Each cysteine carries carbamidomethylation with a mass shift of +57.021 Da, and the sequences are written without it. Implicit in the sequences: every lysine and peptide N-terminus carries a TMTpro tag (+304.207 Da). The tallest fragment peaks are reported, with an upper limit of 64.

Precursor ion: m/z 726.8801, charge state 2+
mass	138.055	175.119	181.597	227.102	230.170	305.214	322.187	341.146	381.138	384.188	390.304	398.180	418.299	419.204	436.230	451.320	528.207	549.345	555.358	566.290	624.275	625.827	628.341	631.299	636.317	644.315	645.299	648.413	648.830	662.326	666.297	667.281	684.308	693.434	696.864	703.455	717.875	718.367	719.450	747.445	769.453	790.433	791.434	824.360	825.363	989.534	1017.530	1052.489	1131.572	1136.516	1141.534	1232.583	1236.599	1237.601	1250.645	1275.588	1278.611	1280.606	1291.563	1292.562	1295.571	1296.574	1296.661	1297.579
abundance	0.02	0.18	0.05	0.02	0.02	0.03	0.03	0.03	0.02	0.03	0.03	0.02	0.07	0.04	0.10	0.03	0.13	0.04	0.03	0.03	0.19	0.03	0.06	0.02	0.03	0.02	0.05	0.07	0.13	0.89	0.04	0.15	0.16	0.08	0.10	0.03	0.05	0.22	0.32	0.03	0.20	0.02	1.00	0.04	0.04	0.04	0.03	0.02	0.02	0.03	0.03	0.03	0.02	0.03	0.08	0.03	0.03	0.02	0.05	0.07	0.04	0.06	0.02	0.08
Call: LHVDPENFR + a sodium ion in place of a proton (+21.982 Da) (site open)
Match probability: 0.90
Observed mass: 1451.746 Da
Matched peaks:
b(4) 791.434
y(5) 662.326
precursor-17(2+) 718.367
y(1) 175.119
y(3) 436.230
b(1) 418.299
precursor-18(2+) 717.875
y(5)-17 645.299
y(3)-17 419.204
a(6) 989.534
internal PEN 341.146
b(6) 1017.530
b(2) 555.358
a(1) 390.304
y(2) 322.187
tag ion 305.214
b(7)(2+) 566.290
b(7) 1131.572
y(5)-18 644.315
internal PE 227.102

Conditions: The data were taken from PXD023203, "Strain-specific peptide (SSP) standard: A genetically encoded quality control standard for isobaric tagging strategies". Source species: Mus musculus. Conditions of this sample: material: liver; mixed channels: liver from 8 mouse strains (129S1/SvImJ, A/J, C57BL/6J, CAST/EiJ, NOD/ShiLtJ, NZO/HlLtJ, PWK/PhJ, WSB/EiJ). enzyme=trypsin. Instrument used: Orbitrap Eclipse. Fragmentation used: HCD.